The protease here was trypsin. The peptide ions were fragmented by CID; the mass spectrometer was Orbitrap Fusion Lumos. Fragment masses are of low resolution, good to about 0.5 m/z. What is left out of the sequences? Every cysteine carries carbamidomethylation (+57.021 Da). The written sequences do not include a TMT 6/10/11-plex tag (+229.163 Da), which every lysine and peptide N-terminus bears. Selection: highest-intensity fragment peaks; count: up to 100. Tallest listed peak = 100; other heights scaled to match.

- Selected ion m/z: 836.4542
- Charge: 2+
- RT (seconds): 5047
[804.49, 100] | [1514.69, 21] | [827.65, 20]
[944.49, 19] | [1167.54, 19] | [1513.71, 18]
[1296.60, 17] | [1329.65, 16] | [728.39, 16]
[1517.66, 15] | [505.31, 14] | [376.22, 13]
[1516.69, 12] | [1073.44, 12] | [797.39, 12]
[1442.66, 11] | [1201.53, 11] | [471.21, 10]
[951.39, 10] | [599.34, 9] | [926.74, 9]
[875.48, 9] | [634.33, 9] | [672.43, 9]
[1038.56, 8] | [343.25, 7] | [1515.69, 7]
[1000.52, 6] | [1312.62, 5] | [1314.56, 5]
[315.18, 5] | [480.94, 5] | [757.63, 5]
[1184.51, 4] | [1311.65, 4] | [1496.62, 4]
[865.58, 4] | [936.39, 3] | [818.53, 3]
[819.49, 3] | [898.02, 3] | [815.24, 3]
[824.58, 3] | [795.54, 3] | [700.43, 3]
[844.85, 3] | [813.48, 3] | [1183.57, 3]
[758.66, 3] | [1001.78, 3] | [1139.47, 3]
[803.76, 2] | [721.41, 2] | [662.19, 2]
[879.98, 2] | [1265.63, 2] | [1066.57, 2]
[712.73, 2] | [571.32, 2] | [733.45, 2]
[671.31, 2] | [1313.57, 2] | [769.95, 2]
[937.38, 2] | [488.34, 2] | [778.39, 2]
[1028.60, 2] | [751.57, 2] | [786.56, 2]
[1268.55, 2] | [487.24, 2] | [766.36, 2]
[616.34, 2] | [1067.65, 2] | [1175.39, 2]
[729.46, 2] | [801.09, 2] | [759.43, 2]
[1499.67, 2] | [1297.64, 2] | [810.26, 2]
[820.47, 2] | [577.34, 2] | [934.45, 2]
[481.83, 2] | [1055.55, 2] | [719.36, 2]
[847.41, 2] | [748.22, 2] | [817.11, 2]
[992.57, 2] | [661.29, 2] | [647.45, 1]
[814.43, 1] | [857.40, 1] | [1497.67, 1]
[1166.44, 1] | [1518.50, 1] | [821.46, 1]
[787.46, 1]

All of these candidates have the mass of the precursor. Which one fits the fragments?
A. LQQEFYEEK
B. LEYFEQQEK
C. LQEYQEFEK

A, i.e. LQQEFYEEK.

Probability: 0.99
Explained peaks:
  376.22 y(1)
  505.31 y(2)
  634.33 y(3)
  797.39 y(4)
  944.49 y(5)
  1073.44 y(6)
  1201.53 y(7)
  1329.65 y(8)
  343.25 b(1)
  471.21 b(2)
  599.34 b(3)
  728.39 b(4)
  875.48 b(5)
  1038.56 b(6)
  1167.54 b(7)
  1296.60 b(8)
  1183.57 y(7)-H2O
  1184.51 y(7)-NH3
  1311.65 y(8)-H2O
  1312.62 y(8)-NH3
  315.18 a(1)
  571.32 a(3)
  700.43 a(4)
  1139.47 a(7)
  827.65 prec-H2O(2+)
  729.46 b(4) isotope
  1297.64 b(8) isotope
  1313.57 y(8)-NH3 isotope